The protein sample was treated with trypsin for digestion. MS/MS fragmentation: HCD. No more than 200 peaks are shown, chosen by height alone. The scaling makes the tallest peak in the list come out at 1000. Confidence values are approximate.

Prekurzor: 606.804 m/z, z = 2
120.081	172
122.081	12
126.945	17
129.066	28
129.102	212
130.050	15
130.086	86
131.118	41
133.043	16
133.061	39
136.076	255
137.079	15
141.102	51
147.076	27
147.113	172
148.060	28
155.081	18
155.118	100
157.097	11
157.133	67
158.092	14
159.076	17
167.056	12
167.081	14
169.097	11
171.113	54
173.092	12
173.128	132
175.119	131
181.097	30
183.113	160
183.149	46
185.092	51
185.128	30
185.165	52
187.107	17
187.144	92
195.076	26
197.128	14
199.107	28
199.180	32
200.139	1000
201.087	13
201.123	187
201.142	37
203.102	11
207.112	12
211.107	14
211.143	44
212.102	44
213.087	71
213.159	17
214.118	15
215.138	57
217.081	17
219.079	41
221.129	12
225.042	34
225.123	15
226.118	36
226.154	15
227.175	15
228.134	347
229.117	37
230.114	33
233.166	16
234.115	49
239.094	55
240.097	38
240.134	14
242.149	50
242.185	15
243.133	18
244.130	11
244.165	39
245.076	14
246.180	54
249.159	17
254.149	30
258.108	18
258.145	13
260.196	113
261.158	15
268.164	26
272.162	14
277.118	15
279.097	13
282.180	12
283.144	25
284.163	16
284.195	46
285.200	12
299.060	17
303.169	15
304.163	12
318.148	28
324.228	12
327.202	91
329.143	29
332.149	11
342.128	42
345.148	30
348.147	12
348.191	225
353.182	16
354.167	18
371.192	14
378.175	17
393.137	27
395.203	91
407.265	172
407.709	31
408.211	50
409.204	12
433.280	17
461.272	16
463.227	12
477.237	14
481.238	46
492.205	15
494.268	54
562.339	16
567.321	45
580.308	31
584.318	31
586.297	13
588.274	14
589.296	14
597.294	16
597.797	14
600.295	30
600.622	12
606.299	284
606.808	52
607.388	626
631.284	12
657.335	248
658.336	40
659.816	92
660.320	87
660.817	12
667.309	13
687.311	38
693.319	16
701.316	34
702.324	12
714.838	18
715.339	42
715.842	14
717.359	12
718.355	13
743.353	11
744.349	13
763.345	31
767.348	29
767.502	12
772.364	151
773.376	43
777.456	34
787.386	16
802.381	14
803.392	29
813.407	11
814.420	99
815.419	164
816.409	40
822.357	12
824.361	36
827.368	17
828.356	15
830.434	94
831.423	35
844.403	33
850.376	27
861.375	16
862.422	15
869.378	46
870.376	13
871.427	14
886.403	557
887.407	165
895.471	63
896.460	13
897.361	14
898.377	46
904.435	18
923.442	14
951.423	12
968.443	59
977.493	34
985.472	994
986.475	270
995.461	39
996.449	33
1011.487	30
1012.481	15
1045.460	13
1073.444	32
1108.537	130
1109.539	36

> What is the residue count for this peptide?
Length: 10 residues.

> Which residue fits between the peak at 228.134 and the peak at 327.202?
Peak-to-peak difference 99.068; matches valine (V), residue mass 99.068.

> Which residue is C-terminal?
Arginine [R].

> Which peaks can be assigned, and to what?
175.119: y1 +R, 395.203: y3 +GY, 494.268: y4 +V, 657.335: y5 +Y, 772.364: y6 +D, 886.403: y7 +N, 985.472: y8 +V, 228.134: b2 +NI, 327.202: b3 +V, 158.092: y1-NH3, 378.175: y3-NH3, 869.378: y7-NH3, 968.443: y8-NH3, 211.107: b2-NH3, 200.139: a2, 129.102: int VG-CO, 157.097: int VG, 185.165: int IV-CO, 213.159: int IV, 214.118: int VN, 279.097: int DY, 329.143: int VND, 393.137: int NDY, 492.205: int VNDY, 136.076: immonium Y, 137.079: immonium Y iso1, 201.142: a2 iso1, 658.336: y5 iso1, 870.376: y7-NH3 iso1, 887.407: y7 iso1, 986.475: y8 iso1

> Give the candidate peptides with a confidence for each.
NIVNDYVGYR
Assignment confidence: confident

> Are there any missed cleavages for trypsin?
Missed cleavages: none.

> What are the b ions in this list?
b2 and b3.